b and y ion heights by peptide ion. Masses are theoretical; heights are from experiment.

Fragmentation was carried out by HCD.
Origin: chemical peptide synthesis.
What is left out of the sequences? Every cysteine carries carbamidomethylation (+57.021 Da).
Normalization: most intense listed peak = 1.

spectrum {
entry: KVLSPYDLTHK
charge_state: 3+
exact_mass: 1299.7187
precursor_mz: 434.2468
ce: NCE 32
m/z	intensidade	atribuição
147.1128	0.145	y1
228.1707	0.020	b2
249.6554	0.079	y4^2+
284.1717	0.499	y2
307.1689	0.029	y5^2+
341.2547	0.115	b3
385.2194	0.434	y3
428.2867	0.660	b4
437.2269	0.300	y7^2+
480.7429	0.101	y8^2+
498.3035	0.335	y4
525.3395	0.367	b5
586.8192	0.031	y10^2+
613.3304	1.000	y5
776.3937	0.320	y6
803.4298	0.113	b7
873.4465	0.191	y7
960.4785	0.101	y8
}

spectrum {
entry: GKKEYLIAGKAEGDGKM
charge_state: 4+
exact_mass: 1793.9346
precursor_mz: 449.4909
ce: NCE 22
m/z	intensidade	atribuição
150.0583	0.070	y1
186.1237	0.042	b2
303.6659	0.008	b5^2+
314.2187	0.009	b3
321.8236	0.027	y10^3+
335.1747	0.033	y3
354.1551	0.012	y7^2+
359.5183	0.121	y11^3+
360.2080	0.262	b6^2+
397.2130	0.013	y12^3+
416.7500	0.228	b7^2+
430.2468	0.025	b12^3+
446.7133	0.153	y9^2+
449.2540	1.000	b13^3+
452.2686	0.045	b8^2+
482.2318	0.824	y10^2+
487.5963	0.021	b14^3+
507.2231	0.054	y5
537.2800	0.070	y15^3+
538.7739	0.444	y11^2+
544.8268	0.013	b10^2+
549.3018	0.027	b16^3+
595.3159	0.025	y12^2+
606.3246	0.045	b5
636.2657	0.013	y6
707.3029	0.026	y7
719.4086	0.126	b6
730.8908	0.012	b14^2+
759.4016	0.013	b15^2+
}

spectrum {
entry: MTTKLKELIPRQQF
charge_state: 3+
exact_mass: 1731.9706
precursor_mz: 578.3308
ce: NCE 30
m/z	intensidade	atribuição
166.0863	0.128	y1
233.0954	0.065	b2
338.1823	0.141	y5^2+
473.2755	0.034	b8^2+
529.8176	0.055	b9^2+
578.3045	0.541	y4
578.3439	0.533	b10^2+
636.3771	0.038	y10^2+
675.3573	1.000	y5
700.4246	0.046	y11^2+
750.9485	0.107	y12^2+
784.4531	0.044	b13^2+
788.4413	0.092	y6
801.4723	0.106	y13^2+
901.5254	0.046	y7
945.5438	0.062	b8
1058.6278	0.049	b9
}

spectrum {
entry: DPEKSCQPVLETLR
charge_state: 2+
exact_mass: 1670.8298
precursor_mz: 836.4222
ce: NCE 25
m/z	intensidade	atribuição
175.1190	0.017	y1
213.0870	0.013	b2
288.2030	0.005	y2
342.1296	0.061	b3
389.2507	0.032	y3
470.2245	0.056	b4
518.2933	0.019	y4
521.2371	0.005	b9^2+
557.2566	0.023	b5
631.3774	0.022	y5
665.8610	0.119	y11^2+
717.2872	0.017	b6
730.3823	0.055	y12^2+
730.4457	0.006	y6
778.9087	1.000	y13^2+
827.4985	0.129	y7
845.3458	0.047	b7
955.5571	0.035	y8
1041.4669	0.010	b9
1115.5878	0.061	y9
1202.6198	0.167	y10
1283.5936	0.011	b11
1330.7147	0.022	y11
1459.7573	0.007	y12
1497.7253	0.011	b13
}

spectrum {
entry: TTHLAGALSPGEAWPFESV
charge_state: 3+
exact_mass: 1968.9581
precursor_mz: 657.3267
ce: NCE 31
m/z	intensidade	atribuição
118.0863	0.421	y1
203.1026	0.029	b2
205.1183	1.000	y2
334.1609	0.064	y3
340.1616	0.319	b3
453.2456	0.259	b4
524.2827	0.257	b5
568.2908	0.029	b12^2+
578.2820	0.257	y5
581.3042	0.123	b6
603.8093	0.048	b13^2+
652.3413	0.341	b7
696.8489	0.204	b14^2+
745.3754	0.046	b15^2+
764.3614	0.021	y6
765.4254	0.087	b8
818.9095	0.038	b16^2+
852.4574	0.025	b9
883.4308	0.016	b17^2+
949.5101	0.029	b10
1135.5742	0.019	b12
1206.6113	0.061	b13
1392.6907	0.076	b14
}

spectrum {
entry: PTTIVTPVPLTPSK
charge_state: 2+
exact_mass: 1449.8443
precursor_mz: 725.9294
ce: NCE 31
m/z	intensidade	atribuição
147.1128	0.111	y1
199.1077	0.385	b2
234.1448	0.064	y2
300.1554	0.650	b3
331.1976	0.737	y3
413.2395	0.723	b4
419.7553	0.025	y8^2+
432.2453	0.197	y4
470.2791	0.042	y9^2+
512.3079	0.357	b5
613.3555	0.169	b6
642.3821	1.000	y6
710.4083	0.041	b7
741.4505	0.048	y7
809.4767	0.045	b8
838.5033	0.948	y8
939.5510	0.972	y9
1038.6194	0.666	y10
1120.6613	0.029	b11
1151.7035	0.183	y11
1252.7511	0.261	y12
1353.7988	0.071	y13
}